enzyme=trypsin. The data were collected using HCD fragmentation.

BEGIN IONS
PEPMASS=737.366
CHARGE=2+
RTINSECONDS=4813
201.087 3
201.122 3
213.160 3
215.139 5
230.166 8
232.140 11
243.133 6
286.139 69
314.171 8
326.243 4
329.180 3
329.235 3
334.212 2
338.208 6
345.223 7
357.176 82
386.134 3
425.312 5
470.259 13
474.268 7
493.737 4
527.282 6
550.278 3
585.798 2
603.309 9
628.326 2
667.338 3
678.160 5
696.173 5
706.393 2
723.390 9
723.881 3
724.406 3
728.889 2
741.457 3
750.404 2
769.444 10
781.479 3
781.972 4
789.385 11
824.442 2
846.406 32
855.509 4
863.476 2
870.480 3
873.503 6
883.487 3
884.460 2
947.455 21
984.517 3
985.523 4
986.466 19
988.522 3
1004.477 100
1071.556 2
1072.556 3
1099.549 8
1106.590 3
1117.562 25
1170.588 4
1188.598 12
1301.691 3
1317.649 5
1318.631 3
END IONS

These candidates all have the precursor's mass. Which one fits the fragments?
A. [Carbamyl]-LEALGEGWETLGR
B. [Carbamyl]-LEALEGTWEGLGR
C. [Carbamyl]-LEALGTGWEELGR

Option: C; peptide: [Carbamyl]-LEALGTGWEELGR.

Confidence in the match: secure
Ions assigned: y2+ at 232.14 | y3+ at 345.22 | y4+ at 474.27 | y5+ at 603.31 | y6+ at 789.39 | y7+ at 846.41 | y8+ at 947.46 | y9+ at 1004.48 | y10+ at 1117.56 | y11+ at 1188.60 | y12+ at 1317.65 | b2+ at 286.14 | b3+ at 357.18 | b4+ at 470.26 | b5+ at 527.28 | b6+ at 628.33 | y9-H2O+ at 986.47 | y9-H2O++ at 493.74 | y10-H2O+ at 1099.55 | y10-H2O++ at 550.28 | y11-H2O+ at 1170.59 | y11-H2O++ at 585.80 | b7-H2O+ at 667.34 | a3+ at 329.18 | internal EA at 201.09 | internal EL-CO at 215.14 | internal EL at 243.13 | internal EAL at 314.17